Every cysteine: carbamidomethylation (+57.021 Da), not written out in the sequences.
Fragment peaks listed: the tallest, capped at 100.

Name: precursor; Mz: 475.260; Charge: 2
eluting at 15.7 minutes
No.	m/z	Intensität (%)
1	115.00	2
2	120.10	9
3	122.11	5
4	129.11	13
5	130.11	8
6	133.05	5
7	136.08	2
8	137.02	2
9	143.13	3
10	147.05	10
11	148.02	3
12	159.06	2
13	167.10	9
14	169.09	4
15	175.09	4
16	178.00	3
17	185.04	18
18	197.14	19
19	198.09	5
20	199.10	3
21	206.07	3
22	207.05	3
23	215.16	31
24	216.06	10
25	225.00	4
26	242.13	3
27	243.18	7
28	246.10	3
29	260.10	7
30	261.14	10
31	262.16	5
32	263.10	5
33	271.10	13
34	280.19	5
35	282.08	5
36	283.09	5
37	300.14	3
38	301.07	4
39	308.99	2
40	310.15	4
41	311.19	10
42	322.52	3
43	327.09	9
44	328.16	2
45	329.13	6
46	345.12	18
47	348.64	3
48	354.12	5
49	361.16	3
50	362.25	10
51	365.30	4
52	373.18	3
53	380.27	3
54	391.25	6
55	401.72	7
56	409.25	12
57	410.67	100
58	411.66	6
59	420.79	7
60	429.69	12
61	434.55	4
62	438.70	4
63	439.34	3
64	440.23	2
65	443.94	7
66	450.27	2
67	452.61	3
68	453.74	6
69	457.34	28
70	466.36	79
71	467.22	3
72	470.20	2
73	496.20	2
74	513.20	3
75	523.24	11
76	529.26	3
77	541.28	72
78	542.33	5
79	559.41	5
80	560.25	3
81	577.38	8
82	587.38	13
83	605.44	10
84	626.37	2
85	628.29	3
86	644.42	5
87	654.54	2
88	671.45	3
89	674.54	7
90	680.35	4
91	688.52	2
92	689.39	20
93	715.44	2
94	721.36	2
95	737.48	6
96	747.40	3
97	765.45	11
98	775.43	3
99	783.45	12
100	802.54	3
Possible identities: {"EIR[Label:13C(6)15N(4)]PVCR[Label:13C(6)15N(4)]": "99%"}
Calculated mass: 948.5078 Da | Share of listed intensity explained: 53% | Bond coverage: 5 of 6 | Source protein: Spliceosome RNA helicase DDX39B (DDX39B, Q13838) | Taxon: Homo sapiens | Neutral mass: 948.505 Da
What each peak is: 167.10 = y1-H2O, 185.04 = y1, 215.16 = a2, 243.18 = b2, 271.10 = y4++, 327.09 = y2-H2O, 345.12 = y2, 391.25 = b3-H2O, 409.25 = b3, 410.67 = y6++, 466.36 = prec-H2O++, 523.24 = y4-H2O, 541.28 = y4, 542.33 = y4 isotope, 577.38 = a5, 587.38 = b5-H2O, 605.44 = b5, 689.39 = y5-H2O, 747.40 = b6-H2O, 765.45 = b6

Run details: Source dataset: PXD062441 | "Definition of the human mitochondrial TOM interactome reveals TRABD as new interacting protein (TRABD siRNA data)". Biological source: Homo sapiens. Sample details: strain: HEK293 Flp-In T-REx; material: whole cell lysate; medium: SILAC DMEM high glucose with 10% dialyzed FBS; time: 72 h after siRNA transfection; silac mix: TRABD siRNA versus non-targeting siRNA. The digest was prepared with trypsin. Recorded with HCD fragmentation (instrument: Orbitrap Ascend). Fragment masses are of low resolution, good to about 0.5 m/z.